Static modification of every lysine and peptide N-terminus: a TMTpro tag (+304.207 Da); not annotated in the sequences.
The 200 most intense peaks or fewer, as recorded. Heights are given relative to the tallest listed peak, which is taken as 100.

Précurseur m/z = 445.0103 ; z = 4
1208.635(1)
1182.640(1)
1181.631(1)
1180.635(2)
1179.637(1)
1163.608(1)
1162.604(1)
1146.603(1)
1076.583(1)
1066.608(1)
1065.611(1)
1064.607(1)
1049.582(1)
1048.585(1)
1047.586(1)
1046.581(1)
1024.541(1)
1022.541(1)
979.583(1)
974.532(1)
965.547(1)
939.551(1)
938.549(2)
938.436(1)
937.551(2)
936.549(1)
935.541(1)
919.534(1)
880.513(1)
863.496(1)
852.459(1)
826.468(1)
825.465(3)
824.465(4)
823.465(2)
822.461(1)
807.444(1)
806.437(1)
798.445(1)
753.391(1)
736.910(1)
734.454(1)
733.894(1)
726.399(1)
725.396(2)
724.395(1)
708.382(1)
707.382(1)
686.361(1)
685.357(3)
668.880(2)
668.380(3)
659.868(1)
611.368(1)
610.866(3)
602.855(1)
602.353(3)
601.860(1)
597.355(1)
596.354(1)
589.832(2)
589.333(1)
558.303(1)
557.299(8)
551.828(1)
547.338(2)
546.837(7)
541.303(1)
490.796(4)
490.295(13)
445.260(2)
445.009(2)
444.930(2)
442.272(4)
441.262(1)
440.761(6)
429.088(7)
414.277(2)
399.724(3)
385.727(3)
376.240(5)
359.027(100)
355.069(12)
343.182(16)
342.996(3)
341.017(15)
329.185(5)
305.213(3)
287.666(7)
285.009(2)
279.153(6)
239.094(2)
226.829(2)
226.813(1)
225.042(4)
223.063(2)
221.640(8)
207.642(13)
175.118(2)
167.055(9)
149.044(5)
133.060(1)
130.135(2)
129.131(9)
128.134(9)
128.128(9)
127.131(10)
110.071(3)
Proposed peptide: HDQIVESGKR (high)
Mods: only the fixed ones
Molecular formula: C64[13C]14H131N19[15N]4O23
Theoretical neutral mass: 1776.0139 Da
Mass error: -1.0 ppm
Intensity explained: 40%
Protein match: DUF4142 domain-containing protein (Bd0172, Q6MRB8)
Position in protein: 191-200
Protein's organism: Bdellovibrio bacteriovorus
Stretches of unproven order: S7-K9
Ions assigned:
110.071 Imm-H
127.131 reporter ion
128.128 reporter ion
128.134 reporter ion
129.131 reporter ion
130.135 reporter ion
175.118 y1
221.640 b1^2
279.153 b2^2
305.213 intact tag
343.182 b3^2
376.240 y4^2
399.724 b4^2
414.277 a1
440.761 y5^2
441.262 y5^2 isotope
442.272 b1
445.009 precursor^4
445.260 precursor^4 isotope
490.295 y6^2
490.796 y6^2 isotope
546.837 y7^2
547.338 y7^2 isotope
557.299 b2
558.303 b2 isotope
601.860 y8-H2O^2
602.353 y8-NH3^2
602.855 y8-NH3^2 isotope
610.866 y8^2
611.368 y8^2 isotope
659.868 y9-NH3^2
668.380 y9^2
668.880 y9^2 isotope
685.357 b3
686.361 b3 isotope
798.445 b4
863.496 y5-NH3
880.513 y5
979.583 y6

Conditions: Sample origin: Bdellovibrio bacteriovorus HD100. Recorded for this sample: strain: HD100 and K-12 MG1655; material: cell pellet; genotype: wild type; medium: Ca/HEPES buffer. Protease for the digest: trypsin. For these measurements the instrument was Orbitrap Fusion Lumos.